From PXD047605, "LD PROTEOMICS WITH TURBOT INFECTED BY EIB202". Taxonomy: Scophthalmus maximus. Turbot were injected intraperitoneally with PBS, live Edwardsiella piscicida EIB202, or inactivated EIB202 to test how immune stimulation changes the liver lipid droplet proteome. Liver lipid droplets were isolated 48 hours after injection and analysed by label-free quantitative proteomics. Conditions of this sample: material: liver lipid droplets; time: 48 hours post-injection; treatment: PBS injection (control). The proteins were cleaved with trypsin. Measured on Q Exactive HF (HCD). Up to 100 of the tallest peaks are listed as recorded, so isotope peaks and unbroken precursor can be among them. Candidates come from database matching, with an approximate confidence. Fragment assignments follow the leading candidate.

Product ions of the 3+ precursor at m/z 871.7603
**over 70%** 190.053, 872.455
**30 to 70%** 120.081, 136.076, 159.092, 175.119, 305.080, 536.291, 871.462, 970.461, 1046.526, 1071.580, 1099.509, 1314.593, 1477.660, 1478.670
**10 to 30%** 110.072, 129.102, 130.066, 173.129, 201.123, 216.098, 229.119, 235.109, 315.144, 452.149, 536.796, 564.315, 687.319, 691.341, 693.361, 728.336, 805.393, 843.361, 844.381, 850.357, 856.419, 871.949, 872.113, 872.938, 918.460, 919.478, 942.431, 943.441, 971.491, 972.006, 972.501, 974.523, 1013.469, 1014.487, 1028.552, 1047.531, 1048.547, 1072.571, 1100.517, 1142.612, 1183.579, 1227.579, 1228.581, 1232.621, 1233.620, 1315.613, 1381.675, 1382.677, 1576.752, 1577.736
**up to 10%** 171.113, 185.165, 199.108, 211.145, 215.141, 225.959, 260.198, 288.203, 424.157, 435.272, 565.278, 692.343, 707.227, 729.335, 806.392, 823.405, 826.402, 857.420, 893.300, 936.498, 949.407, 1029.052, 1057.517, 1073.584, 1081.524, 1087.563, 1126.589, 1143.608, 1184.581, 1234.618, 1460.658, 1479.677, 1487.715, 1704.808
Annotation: 175.119 [y(1) +R], 565.278 [y(4) +FNE], 728.336 [y(5) +Y], 843.361 [y(6) +D], 942.431 [y(7) +V], 1013.469 [y(8) +A], 1183.579 [y(10) +GL], 1381.675 [y(12) +PT], 691.341 [b(6)], 918.460 [b(8) +NI], 1046.526 [b(9) +Q], 1487.715 [b(13)], 110.072 [Imm-H], 120.081 [Imm-F], 136.076 [Imm-Y], 159.092 [Imm-W], 692.343 [b(6) isotope], 729.335 [y(5) isotope], 943.441 [y(7) isotope], 1047.531 [b(9) isotope], 1184.581 [y(10) isotope], 1382.677 [y(12) isotope]
Call: (-17.03)-QTLVHENIQWPTGLAVDYFNER
Assignment confidence: 99%
PTMs: cyclisation to pyroglutamate on the N-terminus
Mass error: -2.6 ppm